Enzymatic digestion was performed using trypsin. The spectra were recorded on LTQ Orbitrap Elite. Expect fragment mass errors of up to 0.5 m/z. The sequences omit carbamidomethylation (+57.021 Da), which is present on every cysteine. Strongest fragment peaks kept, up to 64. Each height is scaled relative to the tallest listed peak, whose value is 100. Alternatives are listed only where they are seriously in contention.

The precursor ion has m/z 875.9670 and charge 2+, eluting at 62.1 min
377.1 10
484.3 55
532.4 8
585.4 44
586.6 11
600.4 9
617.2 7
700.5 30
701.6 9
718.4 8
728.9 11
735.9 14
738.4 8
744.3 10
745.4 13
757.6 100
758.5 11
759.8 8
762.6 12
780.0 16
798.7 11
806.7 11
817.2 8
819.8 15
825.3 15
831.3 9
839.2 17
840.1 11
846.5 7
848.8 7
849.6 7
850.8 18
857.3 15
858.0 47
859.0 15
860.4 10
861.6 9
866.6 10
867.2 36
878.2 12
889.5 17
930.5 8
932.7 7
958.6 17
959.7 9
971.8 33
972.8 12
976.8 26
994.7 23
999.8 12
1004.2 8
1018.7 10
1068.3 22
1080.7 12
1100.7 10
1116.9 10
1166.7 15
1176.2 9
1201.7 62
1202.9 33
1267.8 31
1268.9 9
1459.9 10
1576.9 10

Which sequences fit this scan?
VYSSITETIGDTPIVR
ID confidence: 0.99
Alternatives: n/a

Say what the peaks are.
757.6 = y(7)+, 1201.7 = y(11)+, 484.3 = y(4)+, 585.4 = y(5)+, 867.2 = parent-H2O++, 1202.9 = y(11)+ M+1, 971.8 = y(9)+, 1267.8 = b(12)+, 700.5 = y(6)+, 994.7 = b(9)+, 1166.7 = b(11)+, 972.8 = y(9)+ M+1, 762.6 = b(7)-H2O+, 758.5 = y(7)+ M+1, 1459.9 = b(14)-H2O+, 1100.7 = y(10)+, 1576.9 = b(15)+, 701.6 = y(6)+ M+1, 1268.9 = b(12)+ M+1, 532.4 = b(5)-H2O+